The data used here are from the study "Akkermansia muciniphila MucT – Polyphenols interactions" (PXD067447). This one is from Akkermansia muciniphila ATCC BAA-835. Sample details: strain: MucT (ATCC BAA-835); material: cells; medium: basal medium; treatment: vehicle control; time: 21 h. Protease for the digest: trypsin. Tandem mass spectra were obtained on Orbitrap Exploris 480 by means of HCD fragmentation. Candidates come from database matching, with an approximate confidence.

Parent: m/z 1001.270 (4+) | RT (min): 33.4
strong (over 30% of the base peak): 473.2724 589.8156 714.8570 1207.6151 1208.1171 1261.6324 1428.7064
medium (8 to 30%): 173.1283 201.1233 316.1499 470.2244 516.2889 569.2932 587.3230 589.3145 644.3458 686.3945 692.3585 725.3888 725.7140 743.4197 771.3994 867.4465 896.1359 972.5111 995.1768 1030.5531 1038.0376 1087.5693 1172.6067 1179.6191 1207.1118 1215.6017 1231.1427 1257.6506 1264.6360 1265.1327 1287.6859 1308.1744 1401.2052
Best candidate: KGDNNKKVGIGSSVGEYPLMVTSVLPGEDGSTVVAGNAVR 0.90
Mods: none | Molecular formula: C171H285N49O59S | Explained intensity: 56% | Backbone bonds with an ion: 10 of 39 | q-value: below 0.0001 | Protein match: Prepilin-type N-terminal cleavage/methylation domain-containing protein (Amuc_0394, B2UNC1) | Location: 155-194 | Measured neutral mass: 4001.051 Da
Fragment matches:
173.1283 → int(VT-CO)
201.1233 → int(VT)
516.2889 → y5
587.3230 → y6
686.3945 → y7
692.3585 → b20³⁺
714.8570 → y15²⁺
725.3888 → b21³⁺
771.3994 → y16²⁺
867.4465 → b17²⁺
972.5111 → b19²⁺
1030.5531 → y11
1038.0376 → b20²⁺
1087.5693 → b21²⁺
1172.6067 → b23-H2O²⁺
1207.6151 → y24-H2O²⁺
1208.1171 → y24-NH3²⁺
1231.1427 → b24²⁺
1287.6859 → b25²⁺
1428.7064 → y15